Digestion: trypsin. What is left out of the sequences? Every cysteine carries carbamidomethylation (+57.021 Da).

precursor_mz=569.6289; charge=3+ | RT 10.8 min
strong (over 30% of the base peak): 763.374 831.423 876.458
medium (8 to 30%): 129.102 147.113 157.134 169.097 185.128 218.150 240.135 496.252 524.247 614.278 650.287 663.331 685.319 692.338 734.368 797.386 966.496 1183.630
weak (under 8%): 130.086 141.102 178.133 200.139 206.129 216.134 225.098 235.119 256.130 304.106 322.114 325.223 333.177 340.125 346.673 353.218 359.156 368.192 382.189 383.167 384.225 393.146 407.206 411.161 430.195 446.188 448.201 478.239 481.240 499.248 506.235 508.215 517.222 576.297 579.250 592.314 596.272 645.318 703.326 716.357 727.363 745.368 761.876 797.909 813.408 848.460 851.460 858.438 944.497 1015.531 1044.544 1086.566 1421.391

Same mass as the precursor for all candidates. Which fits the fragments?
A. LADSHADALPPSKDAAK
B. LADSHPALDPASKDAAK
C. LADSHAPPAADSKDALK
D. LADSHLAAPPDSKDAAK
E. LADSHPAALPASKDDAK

E, which is LADSHPAALPASKDDAK. Matched fragment ions of the b and y series: 10 for A, 13 for B, 10 for C, 12 for D and 24 for E.

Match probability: 99%
Peak assignments:
129.10 y(1)-H2O
130.09 y(1)-NH3
141.10 int. PA-CO
147.11 y(1)
157.13 a(2)
169.10 int. PA
185.13 b(2)
200.14 y(2)-H2O
216.13 int. SK
218.15 y(2)
225.10 int. SH
235.12 int. HP
240.14 int. PAA
256.13 int. PAS
322.11 int. DSH-H2O
333.18 y(3)
340.13 int. DSH
346.67 b(7) 2+
353.22 int. PAAL
359.16 int. KDD
382.19 b(8) 2+
384.23 int. PASK
407.21 y(8)-H2O 2+
411.16 int. ADSH
430.20 y(4)-H2O
446.19 int. SKDD
448.20 y(4)
496.25 a(5)
499.25 int. PASKD
506.24 b(5)-H2O
524.25 b(5)
576.30 y(5)
592.31 y(12) 2+
614.28 int. PASKDD
645.32 y(6)-H2O
663.33 y(6)
692.34 b(7)
716.36 y(7)-H2O
734.37 y(7)
745.37 b(15) 2+
761.88 y(15) 2+
763.37 b(8)
797.39 y(16) 2+
813.41 y(8)-H2O
831.42 y(8)
848.46 a(9)
858.44 b(9)-H2O
876.46 b(9)
944.50 y(9)
1015.53 y(10)
1044.54 b(11)
1086.57 y(11)
1183.63 y(12)